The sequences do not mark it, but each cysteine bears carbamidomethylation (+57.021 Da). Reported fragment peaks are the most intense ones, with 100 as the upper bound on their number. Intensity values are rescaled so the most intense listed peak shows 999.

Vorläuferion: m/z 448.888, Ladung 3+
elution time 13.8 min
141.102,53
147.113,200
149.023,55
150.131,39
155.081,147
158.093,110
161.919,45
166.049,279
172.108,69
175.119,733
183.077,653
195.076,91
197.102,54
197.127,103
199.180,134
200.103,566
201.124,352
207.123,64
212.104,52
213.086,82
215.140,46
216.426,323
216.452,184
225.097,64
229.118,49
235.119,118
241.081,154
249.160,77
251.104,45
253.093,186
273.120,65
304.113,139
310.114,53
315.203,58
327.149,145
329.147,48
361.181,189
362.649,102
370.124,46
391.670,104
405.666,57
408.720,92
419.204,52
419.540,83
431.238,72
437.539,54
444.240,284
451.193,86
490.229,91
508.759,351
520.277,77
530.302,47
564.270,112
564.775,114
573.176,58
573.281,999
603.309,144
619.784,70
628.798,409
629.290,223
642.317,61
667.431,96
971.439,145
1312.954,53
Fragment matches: y1 = 175.119, y3 = 361.181, y4 = 490.229, y5 = 603.309, y7++ = 408.720, y8++ = 444.240, y9++ = 508.759, y10++ = 573.281, b2 = 200.103, b3 = 329.147, y1-NH3 = 158.093, y2-NH3 = 273.120, y10-H2O++ = 564.270, y11-NH3++ = 628.798, b2-NH3 = 183.077, a2 = 172.108, y10-H2O++ 13C = 564.775
First choice: AQEEAGRLEADR (confidence 0.99)
Modified residues: none; Formula: C53H89N19O22; Calculated mass: 1343.6430 Da; Bonds covered: 8 of 11; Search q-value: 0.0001; Protein match: Ezrin (EZR, P31976); Residues the ladder does not order: A1-Q2, G6-R7, A10-D11

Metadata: The sample originates from Bos taurus. The study asks how an enhanced plane of nutrition in early life affects the anterior pituitary proteome of heifer calves. Calves were fed a high or moderate plane of nutrition from 3 to 21 weeks of age. Anterior pituitary tissue was then harvested for label-free proteomics. Frozen pituitary tissue was bead-homogenised and the protein extracted, then digested with the PreOmics iST kit. Label-free LC-MS/MS used an M-Class UPLC coupled to a Q Exactive HF-X in random order. Proteins were quantified with MaxQuant. Sample conditions: material: anterior pituitary; treatment: high plane of nutrition; time: 21 weeks of age. The enzyme used for digestion was trypsin. Fragmentation technique: HCD.